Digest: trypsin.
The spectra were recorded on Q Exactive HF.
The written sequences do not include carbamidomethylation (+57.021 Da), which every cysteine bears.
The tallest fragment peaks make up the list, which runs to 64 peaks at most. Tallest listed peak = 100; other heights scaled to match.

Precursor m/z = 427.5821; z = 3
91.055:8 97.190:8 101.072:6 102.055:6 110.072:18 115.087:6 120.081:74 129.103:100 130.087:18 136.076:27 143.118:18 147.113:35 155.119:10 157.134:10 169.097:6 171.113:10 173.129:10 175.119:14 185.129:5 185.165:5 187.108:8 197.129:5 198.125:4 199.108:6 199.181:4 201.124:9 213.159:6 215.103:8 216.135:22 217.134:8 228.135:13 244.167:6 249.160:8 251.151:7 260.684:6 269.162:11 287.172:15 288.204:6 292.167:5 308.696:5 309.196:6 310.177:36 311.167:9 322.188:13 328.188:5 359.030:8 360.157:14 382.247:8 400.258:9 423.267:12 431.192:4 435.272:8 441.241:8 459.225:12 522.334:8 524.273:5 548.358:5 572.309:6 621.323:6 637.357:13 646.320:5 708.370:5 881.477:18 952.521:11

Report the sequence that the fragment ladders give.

A precursor at m/z 427.5821 with charge 3+ means a neutral mass of 1279.724 Da.

y series read C-terminus first; origin at water plus a proton (19.018):
y1 147.113: +128.095 = K
y2 310.177: +163.064 = Y
y3 423.267: +113.090 = L/I
y4 522.334: +99.067 = V
y5 637.357: +115.023 = D
y7 881.477: +244.120 = a gap consistent with F + P, or L/I + M
y8 952.521: +71.044 = A
MH+ exceeds the last y ion by 328.21, corresponding to an unassigned stretch

b ladder, read from the N-terminal end, beginning with a proton (1.007):
b2 201.124: +200.117 = a gap consistent with L/I + S, or T + V
b4 400.258: +199.134 = a gap consistent with A + K

Given the precursor mass, the b ion at 201.124 and the y ion at 952.521 break bonds that are 128.09 apart: K

These steps get as far as {200.117}KA{244.120}DVLYK, leaving the gaps open. I and L are not distinguished.

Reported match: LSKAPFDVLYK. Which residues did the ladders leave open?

200.117 Da is LS, whose residues add up to 200.116.
244.120 Da is PF, whose residues add up to 244.121.
Calculated mass 1279.718 Da; observed 1279.724 Da.

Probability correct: 0.99
Explained peaks: 147.113 [y_1]; 310.177 [y_2]; 423.267 [y_3]; 522.334 [y_4]; 637.357 [y_5]; 881.477 [y_7]; 441.241 [y_7++]; 952.521 [y_8]; 201.124 [b_2]; 400.258 [b_4]; 249.160 [b_5++]; 129.103 [y_1-H2O]; 130.087 [y_1-NH3]; 292.167 [y_2-H2O]; 382.247 [b_4-H2O]; 173.129 [a_2]; 269.162 [SKA-H2O internal]; 287.172 [SKA internal]; 328.188 [DVL internal]; 360.157 [PFD internal]; 431.192 [APFD internal]; 459.225 [PFDV internal]; 572.309 [PFDVL internal]; 120.081 [Imm-F]; 136.076 [Imm-Y]